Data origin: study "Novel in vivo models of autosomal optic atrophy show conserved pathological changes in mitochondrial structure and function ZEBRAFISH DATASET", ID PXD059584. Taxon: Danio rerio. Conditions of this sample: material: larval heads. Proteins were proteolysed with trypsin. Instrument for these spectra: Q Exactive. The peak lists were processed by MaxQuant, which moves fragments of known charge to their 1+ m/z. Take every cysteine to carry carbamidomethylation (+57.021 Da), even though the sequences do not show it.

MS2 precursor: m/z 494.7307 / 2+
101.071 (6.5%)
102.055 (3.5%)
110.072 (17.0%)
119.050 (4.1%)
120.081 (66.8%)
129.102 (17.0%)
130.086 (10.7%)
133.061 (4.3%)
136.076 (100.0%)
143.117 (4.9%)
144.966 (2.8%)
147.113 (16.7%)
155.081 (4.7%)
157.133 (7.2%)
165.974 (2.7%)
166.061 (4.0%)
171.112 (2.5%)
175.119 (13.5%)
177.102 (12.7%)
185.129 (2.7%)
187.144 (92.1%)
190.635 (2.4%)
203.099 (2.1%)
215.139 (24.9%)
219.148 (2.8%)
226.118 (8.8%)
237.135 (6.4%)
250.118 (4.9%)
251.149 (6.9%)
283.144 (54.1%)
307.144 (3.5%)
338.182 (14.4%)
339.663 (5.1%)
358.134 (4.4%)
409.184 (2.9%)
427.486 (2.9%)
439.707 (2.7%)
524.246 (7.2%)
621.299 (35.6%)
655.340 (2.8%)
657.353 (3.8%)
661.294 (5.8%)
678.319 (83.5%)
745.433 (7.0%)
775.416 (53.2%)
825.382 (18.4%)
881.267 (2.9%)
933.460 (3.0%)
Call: YFGPGEYR
Confidence: 99%
Elemental formula: C47H61N11O13; Monoisotopic mass: 987.4450 Da; Precursor mass error: +1.8 ppm; Matched intensity: 54%; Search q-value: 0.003; Observed mass: 987.447 Da; Peptide ends: one end was not made by the enzyme; Order not fixed by the main ion series: G5-E6
Peak assignments:
  175.119 y1 +R
  338.182 y2 +Y
  524.246 y4 +GE
  621.299 y5 +P
  678.319 y6 +G
  339.663 y6++
  825.382 y7 +F
  661.294 y6-NH3
  283.144 a2
  155.081 int(GP)
  102.055 imm. E
  120.081 imm. F
  136.076 imm. Y